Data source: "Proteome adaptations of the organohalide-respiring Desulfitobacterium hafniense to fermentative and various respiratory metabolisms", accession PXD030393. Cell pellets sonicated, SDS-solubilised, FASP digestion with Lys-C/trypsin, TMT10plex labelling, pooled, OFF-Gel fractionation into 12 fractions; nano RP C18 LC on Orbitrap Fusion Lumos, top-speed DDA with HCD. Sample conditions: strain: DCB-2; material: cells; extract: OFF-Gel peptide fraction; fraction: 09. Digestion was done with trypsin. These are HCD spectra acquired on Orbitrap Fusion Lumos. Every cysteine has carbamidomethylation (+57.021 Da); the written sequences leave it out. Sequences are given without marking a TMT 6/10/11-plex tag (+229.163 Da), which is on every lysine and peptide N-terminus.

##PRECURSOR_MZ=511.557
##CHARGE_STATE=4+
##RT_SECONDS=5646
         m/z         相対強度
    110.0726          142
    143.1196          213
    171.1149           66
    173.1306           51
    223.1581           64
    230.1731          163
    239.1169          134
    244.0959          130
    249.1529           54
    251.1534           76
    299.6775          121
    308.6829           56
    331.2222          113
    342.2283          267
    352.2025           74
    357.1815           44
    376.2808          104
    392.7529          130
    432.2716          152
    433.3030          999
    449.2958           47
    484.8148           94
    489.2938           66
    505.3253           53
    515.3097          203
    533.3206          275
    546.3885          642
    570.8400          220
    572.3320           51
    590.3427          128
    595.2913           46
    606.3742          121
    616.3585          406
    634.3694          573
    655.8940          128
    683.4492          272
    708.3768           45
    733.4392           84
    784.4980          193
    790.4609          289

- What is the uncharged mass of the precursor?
  2042.199 Da, found by subtracting 1.00728 from the m/z and multiplying the difference by 4.

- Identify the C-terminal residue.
  K = lysine.

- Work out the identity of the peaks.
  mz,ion
376.2808,y1
433.3030,y2
546.3885,y3
683.4492,y4
342.2283,y4^2
784.4980,y5
392.7529,y5^2
449.2958,y6^2
484.8148,y7^2
570.8400,y9^2
655.8940,y11^2
331.2222,b1
432.2716,b2
533.3206,b3
634.3694,b4
733.4392,b5
790.4609,b6
515.3097,b3-H2O
616.3585,b4-H2O
505.3253,a3
606.3742,a4
143.1196,int GL-CO
171.1149,int GL
223.1581,int HL-CO
239.1169,int TH
244.0959,int GDA
251.1534,int HL
352.2025,int LTH
357.1815,int LGDA
110.0726,immonium H
230.1731,whole tag

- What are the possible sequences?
  TTTTVGLGDALTHLGK (99%)